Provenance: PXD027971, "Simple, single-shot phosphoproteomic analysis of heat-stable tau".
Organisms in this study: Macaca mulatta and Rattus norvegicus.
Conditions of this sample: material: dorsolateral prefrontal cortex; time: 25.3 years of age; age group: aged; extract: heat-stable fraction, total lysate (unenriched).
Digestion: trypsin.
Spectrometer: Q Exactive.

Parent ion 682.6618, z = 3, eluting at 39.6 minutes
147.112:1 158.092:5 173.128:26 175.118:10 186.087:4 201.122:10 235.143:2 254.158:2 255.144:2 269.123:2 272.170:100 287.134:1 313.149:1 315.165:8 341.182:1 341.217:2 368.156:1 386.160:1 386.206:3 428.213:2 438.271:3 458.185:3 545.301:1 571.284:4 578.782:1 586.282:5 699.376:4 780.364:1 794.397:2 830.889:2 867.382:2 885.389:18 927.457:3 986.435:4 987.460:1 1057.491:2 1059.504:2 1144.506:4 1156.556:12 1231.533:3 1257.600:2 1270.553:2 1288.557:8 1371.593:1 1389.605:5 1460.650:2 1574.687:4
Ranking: {"TVNATGSSATPGSTDKPSDPR": "99%"}
Modifications: none | Mass error: -1.3 ppm | Cleavages seen: 11 of 20 | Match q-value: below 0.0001 | Measured neutral mass: 2044.964 Da | Order taken from the database: T1-V2, G6-A9, G12-D15, P17-D19
Peaks accounted for:
175.118 → y1
272.170 → y2
571.284 → y5
699.376 → y6
1059.504 → y10
1156.556 → y11
578.782 → y11(2+)
1257.600 → y12
780.364 → y16(2+)
830.889 → y17(2+)
201.122 → b2
315.165 → b3
386.206 → b4
158.092 → y1-NH3
254.158 → y2-H2O
255.144 → y2-NH3
173.128 → a2
186.087 → internal-NA
269.123 → internal-NAT-H2O
287.134 → internal-NAT
341.182 → internal-DKP
428.213 → internal-DKPS
458.185 → internal-PGSTD
586.282 → internal-PGSTDK